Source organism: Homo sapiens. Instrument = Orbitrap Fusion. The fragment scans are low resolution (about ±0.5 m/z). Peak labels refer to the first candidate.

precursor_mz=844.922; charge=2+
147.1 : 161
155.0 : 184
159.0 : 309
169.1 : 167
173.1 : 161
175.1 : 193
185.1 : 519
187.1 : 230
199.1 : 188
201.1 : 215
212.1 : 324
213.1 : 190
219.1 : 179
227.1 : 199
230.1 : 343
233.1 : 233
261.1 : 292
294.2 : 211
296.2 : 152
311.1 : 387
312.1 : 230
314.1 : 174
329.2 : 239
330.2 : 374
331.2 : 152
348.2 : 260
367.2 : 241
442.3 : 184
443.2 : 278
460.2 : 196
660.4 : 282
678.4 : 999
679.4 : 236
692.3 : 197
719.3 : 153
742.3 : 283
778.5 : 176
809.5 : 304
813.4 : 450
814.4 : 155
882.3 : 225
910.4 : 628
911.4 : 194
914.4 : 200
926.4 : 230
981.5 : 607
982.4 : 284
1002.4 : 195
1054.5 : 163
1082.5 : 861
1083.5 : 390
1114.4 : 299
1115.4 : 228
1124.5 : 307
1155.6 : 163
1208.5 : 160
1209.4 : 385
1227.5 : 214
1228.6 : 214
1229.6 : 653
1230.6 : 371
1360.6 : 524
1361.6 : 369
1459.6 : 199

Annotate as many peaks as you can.
ion	m/z
y1	185.1
b2-H2O	212.1
b2	230.1
y2-H2O	296.2
b3-H2O	311.1
y2	314.1
b3	329.2
b4-H2O	442.3
b4-NH3	443.2
b4	460.2
y6-H2O	660.4
y6	678.4
y6 M+1	679.4
y7	809.5
y8	910.4
y8 M+1	911.4
y9	981.5
y9 M+1	982.4
y10	1082.5
y10 M+1	1083.5
y11	1229.6
y11 M+1	1230.6
y12	1360.6
y12 M+1	1361.6
y13	1459.6

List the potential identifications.
QTVMFTATMPPAVER(+10) (0.99)